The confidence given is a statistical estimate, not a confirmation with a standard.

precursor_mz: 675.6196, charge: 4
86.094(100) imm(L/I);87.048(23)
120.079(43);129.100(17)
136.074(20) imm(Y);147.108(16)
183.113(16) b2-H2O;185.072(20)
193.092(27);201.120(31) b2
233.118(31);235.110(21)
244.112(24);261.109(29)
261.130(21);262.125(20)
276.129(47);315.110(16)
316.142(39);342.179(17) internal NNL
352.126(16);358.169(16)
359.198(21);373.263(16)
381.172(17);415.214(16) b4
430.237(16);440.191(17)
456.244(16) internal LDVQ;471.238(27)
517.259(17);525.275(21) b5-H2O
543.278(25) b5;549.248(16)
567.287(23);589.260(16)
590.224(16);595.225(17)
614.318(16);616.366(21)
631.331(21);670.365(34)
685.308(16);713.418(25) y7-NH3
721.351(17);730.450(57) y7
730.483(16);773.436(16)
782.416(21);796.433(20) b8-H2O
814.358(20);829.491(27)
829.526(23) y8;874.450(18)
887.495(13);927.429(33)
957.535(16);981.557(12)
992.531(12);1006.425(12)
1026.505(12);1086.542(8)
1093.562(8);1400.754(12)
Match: SLDVQITGLPYINDNNLVNSGVILK 0.60 / something unlisted 0.40
Measured neutral mass: 2698.449 Da

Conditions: Experimental condition: organism: Helicobacter pylori. Enzyme used for proteolysis: trypsin.